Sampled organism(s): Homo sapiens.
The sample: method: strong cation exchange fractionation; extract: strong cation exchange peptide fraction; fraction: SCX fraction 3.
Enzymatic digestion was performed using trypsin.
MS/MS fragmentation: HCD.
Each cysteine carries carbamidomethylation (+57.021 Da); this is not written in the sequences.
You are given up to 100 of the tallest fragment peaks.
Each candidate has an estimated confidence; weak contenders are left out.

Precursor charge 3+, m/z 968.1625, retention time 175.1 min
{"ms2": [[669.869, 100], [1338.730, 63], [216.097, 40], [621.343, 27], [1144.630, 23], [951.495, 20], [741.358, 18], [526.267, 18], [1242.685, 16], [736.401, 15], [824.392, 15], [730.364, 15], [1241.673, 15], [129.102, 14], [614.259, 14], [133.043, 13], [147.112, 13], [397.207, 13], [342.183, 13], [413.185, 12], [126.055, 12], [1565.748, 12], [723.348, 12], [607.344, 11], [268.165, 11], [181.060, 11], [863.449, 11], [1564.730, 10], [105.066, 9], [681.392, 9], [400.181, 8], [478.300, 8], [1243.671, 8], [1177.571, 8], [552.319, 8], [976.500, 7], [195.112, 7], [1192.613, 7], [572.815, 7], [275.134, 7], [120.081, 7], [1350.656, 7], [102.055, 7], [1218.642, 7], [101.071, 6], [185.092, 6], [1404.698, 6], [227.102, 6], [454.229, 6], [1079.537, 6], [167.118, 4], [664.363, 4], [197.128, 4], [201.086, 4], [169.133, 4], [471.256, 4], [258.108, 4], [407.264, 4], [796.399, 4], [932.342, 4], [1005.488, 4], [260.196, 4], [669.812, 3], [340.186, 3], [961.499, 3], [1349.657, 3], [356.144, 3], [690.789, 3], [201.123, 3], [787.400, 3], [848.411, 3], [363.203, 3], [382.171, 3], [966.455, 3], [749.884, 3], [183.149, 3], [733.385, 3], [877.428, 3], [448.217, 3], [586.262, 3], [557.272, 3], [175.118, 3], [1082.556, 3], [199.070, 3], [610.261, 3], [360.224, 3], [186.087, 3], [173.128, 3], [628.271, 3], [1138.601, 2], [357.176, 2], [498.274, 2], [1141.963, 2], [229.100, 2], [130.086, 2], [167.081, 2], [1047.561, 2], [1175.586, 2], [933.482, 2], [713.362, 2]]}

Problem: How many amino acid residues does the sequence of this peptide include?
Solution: Residue count: 27.

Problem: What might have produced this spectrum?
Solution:
1. SQPSPMLPLPVAEGCPPPALTEEMLLK: near certain

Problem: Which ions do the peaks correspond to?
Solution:
- 101.071: imm Q
- 102.055: imm E
- 129.102: y1-H2O
- 130.086: y1-NH3
- 133.043: imm C(cam)
- 147.112: y1
- 167.081: int(PS-H2O)
- 167.118: int(PP-CO)
- 169.133: int(PV-CO)
- 185.092: int(PS)
- 195.112: int(PP)
- 197.128: int(PV)
- 199.070: b2-NH3
- 201.086: int(AE)
- 216.097: b2
- 229.100: int(PM)
- 258.108: int(AEG)
- 260.196: y2
- 268.165: int(PVA)
- 342.183: int(PML)
- 357.176: int(VAEG)
- 363.203: int(PPPA)
- 382.171: b4-H2O
- 397.207: int(PVAE)
- 400.181: b4
- 407.264: int(PLPV)
- 413.185: int(PSPM)
- 454.229: int(PVAEG)
- 478.300: int(PLPVA)
- 526.267: int(PSPML)
- 552.319: int(PMLPL)
- 572.815: y10++
- 607.344: int(PLPVAE)
- 610.261: b6-H2O
- 614.259: int(PVAEGC)
- 621.343: y11++
- 628.271: b6
- 669.869: y12++
- 713.362: a7
- 723.348: b7-H2O
- 741.358: b7
- 749.884: y13++
- 863.449: y7
- 933.482: b9-H2O
- 951.495: b9
- 976.500: y18++
- 1047.561: y9
- 1144.630: y10
- 1218.642: b12
- 1241.673: y11
- 1242.685: y11 isotope
- 1338.730: y12
- 1404.698: b14
- 1564.730: b15